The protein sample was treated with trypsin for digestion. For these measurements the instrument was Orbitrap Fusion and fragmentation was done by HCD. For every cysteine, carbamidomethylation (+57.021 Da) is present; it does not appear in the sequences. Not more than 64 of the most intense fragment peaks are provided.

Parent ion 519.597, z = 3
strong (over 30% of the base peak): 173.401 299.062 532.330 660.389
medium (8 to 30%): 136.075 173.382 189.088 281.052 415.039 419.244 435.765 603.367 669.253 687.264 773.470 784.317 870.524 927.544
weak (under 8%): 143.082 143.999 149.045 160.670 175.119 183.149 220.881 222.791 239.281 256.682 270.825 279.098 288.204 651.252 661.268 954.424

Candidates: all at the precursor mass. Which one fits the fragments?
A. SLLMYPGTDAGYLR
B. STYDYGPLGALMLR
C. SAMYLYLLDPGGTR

It is B, STYDYGPLGALMLR. How many b and y ions does each candidate match? 2 for A, 14 for B and 1 for C.

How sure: very high
Fragment assignments: 136.075 imm(Y), 175.119 y(1), 189.088 b(2), 279.098 int. YD, 288.204 y(2), 419.244 y(3), 435.765 y(8)++, 532.330 y(4), 603.367 y(5), 660.389 y(6), 669.253 b(6)-H2O, 687.264 b(6), 773.470 y(7), 784.317 b(7), 870.524 y(8), 927.544 y(9), 954.424 b(9)